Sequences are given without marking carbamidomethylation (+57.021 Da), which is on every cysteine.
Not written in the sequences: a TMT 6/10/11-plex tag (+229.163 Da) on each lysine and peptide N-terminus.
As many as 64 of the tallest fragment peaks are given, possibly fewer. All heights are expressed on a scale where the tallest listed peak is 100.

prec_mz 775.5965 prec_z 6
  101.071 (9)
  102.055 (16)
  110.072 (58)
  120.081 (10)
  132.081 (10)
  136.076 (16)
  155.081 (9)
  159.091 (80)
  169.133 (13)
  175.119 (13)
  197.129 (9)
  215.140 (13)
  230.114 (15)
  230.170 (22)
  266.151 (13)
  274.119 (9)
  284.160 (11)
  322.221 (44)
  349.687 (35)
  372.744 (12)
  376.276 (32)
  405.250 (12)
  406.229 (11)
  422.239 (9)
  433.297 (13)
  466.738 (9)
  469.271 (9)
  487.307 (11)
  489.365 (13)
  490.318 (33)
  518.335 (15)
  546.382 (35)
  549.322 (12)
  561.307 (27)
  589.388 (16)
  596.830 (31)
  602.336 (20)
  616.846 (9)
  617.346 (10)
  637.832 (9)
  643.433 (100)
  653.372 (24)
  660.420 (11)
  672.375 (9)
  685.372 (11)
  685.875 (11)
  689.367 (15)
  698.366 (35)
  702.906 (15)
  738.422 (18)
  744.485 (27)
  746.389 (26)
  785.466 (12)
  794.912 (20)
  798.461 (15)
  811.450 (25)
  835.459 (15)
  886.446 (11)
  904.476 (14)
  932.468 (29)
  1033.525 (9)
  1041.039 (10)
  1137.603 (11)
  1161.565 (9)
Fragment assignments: 101.071 -> immonium Q, 102.055 -> immonium E, 159.091 -> immonium W, 230.114 -> TGA internal, 230.170 -> whole tag, 266.151 -> PVS-H2O internal, 284.160 -> PVS internal, 322.221 -> y4 2+, 372.744 -> y5 2+, 376.276 -> y1, 405.250 -> LPPP internal, 487.307 -> b3, 489.365 -> y2, 518.335 -> PPPLL internal, 546.382 -> y3, 602.336 -> b4, 643.433 -> y4, 689.367 -> b5, 744.485 -> y5, 746.389 -> b6, 904.476 -> a7, 932.468 -> b7, 1033.525 -> b8, 1161.565 -> b9
Candidate: SGLN(deam)SGWTQLSNLLEVTGAESLPPPLLSTEPVSWITPGLK
Estimated probability: 0.90
Alternative assignments: n/a
PTMs: deamidation on N4 | Molecular formula: C206[13C]8H341N47[15N]2O65 | Monoisotopic mass: 4647.5093 Da | Precursor mass error: +5.6 ppm | Share of listed intensity explained: 48% | Bonds covered: 12 of 39 | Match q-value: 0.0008 | From protein: Alpha-1-B glycoprotein (A1BG, A0A8I3MIF9) | Protein positions: 189-228 | Taxon: Canis lupus | Measured neutral mass: 4647.535 Da

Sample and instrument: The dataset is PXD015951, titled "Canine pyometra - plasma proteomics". The sample analysed here came from Canis lupus familiaris. Conditions of this sample: material: blood plasma. The digest was prepared with trypsin. Mass spectrometer: Q Exactive Plus.